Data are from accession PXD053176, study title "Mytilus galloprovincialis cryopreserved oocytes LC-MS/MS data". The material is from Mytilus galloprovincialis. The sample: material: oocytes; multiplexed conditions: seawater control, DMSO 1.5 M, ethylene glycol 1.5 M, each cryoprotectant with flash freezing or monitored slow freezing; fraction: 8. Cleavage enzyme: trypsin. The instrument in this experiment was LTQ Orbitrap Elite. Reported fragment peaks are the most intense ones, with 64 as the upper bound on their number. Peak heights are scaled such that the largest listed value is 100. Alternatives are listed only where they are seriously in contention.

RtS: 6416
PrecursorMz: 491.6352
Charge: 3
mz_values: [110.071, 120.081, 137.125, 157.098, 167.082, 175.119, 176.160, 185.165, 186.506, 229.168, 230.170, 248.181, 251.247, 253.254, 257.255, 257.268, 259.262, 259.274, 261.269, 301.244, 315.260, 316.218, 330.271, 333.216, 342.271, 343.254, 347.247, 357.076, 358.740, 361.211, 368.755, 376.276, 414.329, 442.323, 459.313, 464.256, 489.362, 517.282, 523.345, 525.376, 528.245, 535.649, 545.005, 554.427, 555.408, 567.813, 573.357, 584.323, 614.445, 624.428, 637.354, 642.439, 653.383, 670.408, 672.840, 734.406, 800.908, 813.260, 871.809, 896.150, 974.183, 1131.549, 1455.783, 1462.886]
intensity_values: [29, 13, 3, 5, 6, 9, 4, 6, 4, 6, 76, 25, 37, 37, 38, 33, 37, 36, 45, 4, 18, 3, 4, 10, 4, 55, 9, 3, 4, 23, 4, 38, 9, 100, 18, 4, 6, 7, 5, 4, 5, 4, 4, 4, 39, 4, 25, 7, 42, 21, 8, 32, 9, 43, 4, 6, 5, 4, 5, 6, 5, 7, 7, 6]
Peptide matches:
1. [TMT6plex]-IVISPPNM[Oxidation]K[TMT6plex] [0.99]
Modified residues: a TMT 6/10/11-plex tag on the N-terminus, oxidation on M8 and a TMT 6/10/11-plex tag on K9 | Molecular formula: C61[13C]8H119N13[15N]2O17S | Monoisotopic mass: 1471.8838 Da | Error: -0.0 ppm | Matched intensity: 49% | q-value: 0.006 | Protein: Uncharacterized protein (MGAL_10B007857, A0A8B6DKJ4) | Precursor neutral mass: 1471.884 Da | Stretches of unproven order: N7-M8
Fragment assignments:
m/z 230.170: whole tag
m/z 315.260: a1
m/z 343.254: b1
m/z 376.276: y1
m/z 414.329: a2
m/z 442.323: b2
m/z 459.313: y2-CH4SO
m/z 555.408: b3
m/z 573.357: y3-CH4SO
m/z 614.445: a4
m/z 624.428: b4-H2O
m/z 637.354: y3
m/z 642.439: b4
m/z 670.408: y4-CH4SO
m/z 734.406: y4